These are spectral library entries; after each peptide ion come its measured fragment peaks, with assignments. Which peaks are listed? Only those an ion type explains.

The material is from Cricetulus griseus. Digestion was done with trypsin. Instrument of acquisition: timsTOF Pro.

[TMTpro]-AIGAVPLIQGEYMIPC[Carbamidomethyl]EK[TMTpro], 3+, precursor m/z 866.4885
136.078: 291 Imm-Y
451.319: 61 y1
452.287: 35 internal PLIQ
489.334: 59 b2
580.360: 69 y2
617.395: 273 b4
638.347: 60 internal PLIQGE
716.462: 815 b5
837.444: 999 y4
926.601: 300 b7
1039.688: 141 b8
1167.758: 62 b9
Match probability: 90%

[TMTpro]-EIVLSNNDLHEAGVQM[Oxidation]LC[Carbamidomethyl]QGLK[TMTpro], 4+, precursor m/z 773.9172
110.072: 999 Imm-H
451.321: 364 y1
547.344: 209 b2
564.405: 150 y2
621.425: 416 y3
646.409: 349 b3
732.453: 142 y4-NH3
749.479: 219 y4
759.492: 185 b4
909.513: 145 y5
1439.773: 385 b10
1568.812: 505 b11
1639.857: 411 b12
1679.862: 128 b13-NH3
1696.878: 995 b13
1795.943: 612 b14
1924.010: 421 b15
2071.050: 199 b16
Match probability: 99%

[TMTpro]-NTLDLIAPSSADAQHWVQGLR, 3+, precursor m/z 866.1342
110.072: 319 Imm-H
158.095: 139 y1-NH3
175.120: 152 y1
520.299: 130 b2
572.350: 120 y5
633.385: 55 b3
748.413: 999 b4
758.428: 220 y6
861.498: 761 b5
895.488: 221 y7
974.580: 244 b6
1023.540: 66 y8
1045.617: 164 b7
1094.594: 56 y9
1551.763: 427 y14
1622.811: 168 y15
Match probability: 99%